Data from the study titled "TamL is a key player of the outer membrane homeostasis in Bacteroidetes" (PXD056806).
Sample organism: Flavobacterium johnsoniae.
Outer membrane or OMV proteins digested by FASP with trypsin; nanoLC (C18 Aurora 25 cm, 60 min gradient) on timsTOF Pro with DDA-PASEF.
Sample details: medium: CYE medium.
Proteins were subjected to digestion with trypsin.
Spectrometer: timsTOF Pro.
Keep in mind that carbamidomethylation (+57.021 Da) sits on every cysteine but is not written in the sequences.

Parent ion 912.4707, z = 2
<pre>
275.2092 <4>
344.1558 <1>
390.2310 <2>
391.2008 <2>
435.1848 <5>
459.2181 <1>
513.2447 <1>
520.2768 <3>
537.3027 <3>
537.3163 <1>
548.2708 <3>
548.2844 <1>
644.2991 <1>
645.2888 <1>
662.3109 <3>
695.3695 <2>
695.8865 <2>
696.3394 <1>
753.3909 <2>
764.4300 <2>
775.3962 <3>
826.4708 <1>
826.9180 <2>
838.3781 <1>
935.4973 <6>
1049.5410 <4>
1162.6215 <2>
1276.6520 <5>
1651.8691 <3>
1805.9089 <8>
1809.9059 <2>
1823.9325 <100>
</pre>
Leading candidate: TAFDINLNGNNLFDKK - 99%
Modified residues: none
Molecular formula: C81H126N22O26
Monoisotopic mass: 1822.9214 Da
Error: +3.0 ppm
Share of listed intensity explained: 85%
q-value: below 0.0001
From protein: Iron complex outermembrane recepter protein (SAMN05444388_101631, A0A1M5H058)
Residues: 692-707
Protein's organism: Flavobacterium johnsoniae
Residues whose order the peaks leave open: T1-A2, F3-D4, G9-N10, N11-L12
Matched peaks:
<pre>
275.2092 <4> = y2
344.1558 <1> = n/a
390.2310 <2> = y3
391.2008 <2> = n/a
435.1848 <5> = b4
459.2181 <1> = n/a
513.2447 <1> = n/a
520.2768 <3> = y4-NH3
537.3027 <3> = y4
537.3163 <1> = n/a
548.2708 <3> = b5
548.2844 <1> = n/a
644.2991 <1> = b6-H2O
645.2888 <1> = b6-NH3
662.3109 <3> = b6
695.3695 <2> = y12++
695.8865 <2> = n/a
696.3394 <1> = n/a
753.3909 <2> = n/a
764.4300 <2> = y6
775.3962 <3> = b7
826.4708 <1> = n/a
826.9180 <2> = n/a
838.3781 <1> = n/a
935.4973 <6> = y8
1049.5410 <4> = y9
1162.6215 <2> = y10
1276.6520 <5> = y11
1651.8691 <3> = y14
1805.9089 <8> = n/a
1809.9059 <2> = n/a
1823.9325 <100> = precursor
</pre>